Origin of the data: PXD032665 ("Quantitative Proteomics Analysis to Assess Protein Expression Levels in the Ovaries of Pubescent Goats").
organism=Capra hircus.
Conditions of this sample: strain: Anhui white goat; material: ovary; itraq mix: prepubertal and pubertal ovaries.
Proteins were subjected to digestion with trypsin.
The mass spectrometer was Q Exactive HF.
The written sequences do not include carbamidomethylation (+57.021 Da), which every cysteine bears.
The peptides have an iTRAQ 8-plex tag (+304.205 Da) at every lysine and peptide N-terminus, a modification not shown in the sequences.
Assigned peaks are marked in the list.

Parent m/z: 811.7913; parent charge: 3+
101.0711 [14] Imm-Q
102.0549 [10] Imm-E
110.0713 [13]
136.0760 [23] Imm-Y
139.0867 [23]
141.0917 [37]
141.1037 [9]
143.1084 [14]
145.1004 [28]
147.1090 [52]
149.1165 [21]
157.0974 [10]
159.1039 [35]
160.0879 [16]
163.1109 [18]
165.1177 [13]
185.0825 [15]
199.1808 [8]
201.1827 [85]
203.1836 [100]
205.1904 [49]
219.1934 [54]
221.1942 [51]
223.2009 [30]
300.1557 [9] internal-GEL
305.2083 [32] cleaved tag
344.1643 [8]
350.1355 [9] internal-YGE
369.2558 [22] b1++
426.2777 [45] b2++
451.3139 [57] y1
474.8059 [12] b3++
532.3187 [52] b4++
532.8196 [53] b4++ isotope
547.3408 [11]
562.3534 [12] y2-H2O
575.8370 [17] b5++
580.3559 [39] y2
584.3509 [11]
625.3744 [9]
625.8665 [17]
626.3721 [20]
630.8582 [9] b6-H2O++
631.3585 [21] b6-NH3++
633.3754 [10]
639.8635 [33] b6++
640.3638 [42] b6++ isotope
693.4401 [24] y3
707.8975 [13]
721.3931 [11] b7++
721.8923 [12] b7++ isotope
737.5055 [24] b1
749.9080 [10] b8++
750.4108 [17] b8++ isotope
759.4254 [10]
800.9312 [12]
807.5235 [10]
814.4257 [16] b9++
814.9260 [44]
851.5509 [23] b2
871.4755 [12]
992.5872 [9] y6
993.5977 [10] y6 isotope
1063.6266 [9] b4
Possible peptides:
1. KNPDSQYGELIEK: 0.99
Theoretical neutral mass: 2432.3679 Da; Precursor error: -6.5 ppm; Explained intensity: 44%; Backbone bonds with an ion: 12 of 12; Organism: Capra hircus; Neutral mass: 2432.352 Da; Residues the ladder does not order: none